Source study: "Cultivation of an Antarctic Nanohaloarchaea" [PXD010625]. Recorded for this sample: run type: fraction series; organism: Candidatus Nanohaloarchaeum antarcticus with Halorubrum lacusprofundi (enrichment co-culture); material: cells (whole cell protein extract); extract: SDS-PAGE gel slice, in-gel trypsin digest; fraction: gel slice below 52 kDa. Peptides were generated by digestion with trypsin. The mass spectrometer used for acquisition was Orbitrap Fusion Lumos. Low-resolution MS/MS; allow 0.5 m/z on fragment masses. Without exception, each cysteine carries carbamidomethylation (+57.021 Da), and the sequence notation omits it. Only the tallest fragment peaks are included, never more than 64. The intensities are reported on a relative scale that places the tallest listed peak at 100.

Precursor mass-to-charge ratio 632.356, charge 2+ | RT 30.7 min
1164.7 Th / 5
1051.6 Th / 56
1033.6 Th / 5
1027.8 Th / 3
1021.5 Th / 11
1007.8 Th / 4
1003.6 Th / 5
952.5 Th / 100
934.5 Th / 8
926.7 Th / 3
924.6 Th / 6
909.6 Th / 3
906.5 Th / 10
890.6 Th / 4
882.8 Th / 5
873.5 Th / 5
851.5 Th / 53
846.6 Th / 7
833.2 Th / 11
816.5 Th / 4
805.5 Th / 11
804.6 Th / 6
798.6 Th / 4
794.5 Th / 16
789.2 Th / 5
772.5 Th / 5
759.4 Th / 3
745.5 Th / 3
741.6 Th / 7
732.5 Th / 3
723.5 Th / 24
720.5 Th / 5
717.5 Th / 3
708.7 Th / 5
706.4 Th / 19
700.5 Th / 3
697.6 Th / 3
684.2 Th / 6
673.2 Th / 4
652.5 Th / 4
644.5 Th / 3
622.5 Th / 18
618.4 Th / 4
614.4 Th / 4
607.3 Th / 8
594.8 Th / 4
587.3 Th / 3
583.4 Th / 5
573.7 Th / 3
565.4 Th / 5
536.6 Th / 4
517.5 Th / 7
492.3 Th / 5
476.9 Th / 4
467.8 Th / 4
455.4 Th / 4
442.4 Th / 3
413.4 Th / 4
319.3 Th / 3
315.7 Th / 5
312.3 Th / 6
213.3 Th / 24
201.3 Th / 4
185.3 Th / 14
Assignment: VLVTGATGFVGSR (99%)
Chemical formula: C56H94N16O17 | Theoretical neutral mass: 1262.6983 Da
Assignments:
1164.7 Th / 5 "y12"
1051.6 Th / 56 "y11"
1033.6 Th / 5 "y11-H2O"
1027.8 Th / 3 "n/a"
1021.5 Th / 11 "n/a"
1007.8 Th / 4 "n/a"
1003.6 Th / 5 "n/a"
952.5 Th / 100 "y10"
934.5 Th / 8 "y10-H2O"
926.7 Th / 3 "n/a"
924.6 Th / 6 "n/a"
909.6 Th / 3 "n/a"
906.5 Th / 10 "n/a"
890.6 Th / 4 "n/a"
882.8 Th / 5 "n/a"
873.5 Th / 5 "n/a"
851.5 Th / 53 "y9"
846.6 Th / 7 "b9"
833.2 Th / 11 "n/a"
816.5 Th / 4 "n/a"
805.5 Th / 11 "n/a"
804.6 Th / 6 "n/a"
798.6 Th / 4 "n/a"
794.5 Th / 16 "y8"
789.2 Th / 5 "n/a"
772.5 Th / 5 "n/a"
759.4 Th / 3 "n/a"
745.5 Th / 3 "n/a"
741.6 Th / 7 "n/a"
732.5 Th / 3 "n/a"
723.5 Th / 24 "y7"
720.5 Th / 5 "n/a"
717.5 Th / 3 "n/a"
708.7 Th / 5 "n/a"
706.4 Th / 19 "y7-NH3"
700.5 Th / 3 "n/a"
697.6 Th / 3 "n/a"
684.2 Th / 6 "n/a"
673.2 Th / 4 "n/a"
652.5 Th / 4 "n/a"
644.5 Th / 3 "n/a"
622.5 Th / 18 "y6"
618.4 Th / 4 "n/a"
614.4 Th / 4 "n/a"
607.3 Th / 8 "n/a"
594.8 Th / 4 "n/a"
587.3 Th / 3 "n/a"
583.4 Th / 5 "n/a"
573.7 Th / 3 "n/a"
565.4 Th / 5 "y5"
536.6 Th / 4 "n/a"
517.5 Th / 7 "n/a"
492.3 Th / 5 "n/a"
476.9 Th / 4 "y10++"
467.8 Th / 4 "n/a"
455.4 Th / 4 "n/a"
442.4 Th / 3 "a5"
413.4 Th / 4 "b4"
319.3 Th / 3 "y3"
315.7 Th / 5 "n/a"
312.3 Th / 6 "b3"
213.3 Th / 24 "b2"
201.3 Th / 4 "n/a"
185.3 Th / 14 "a2"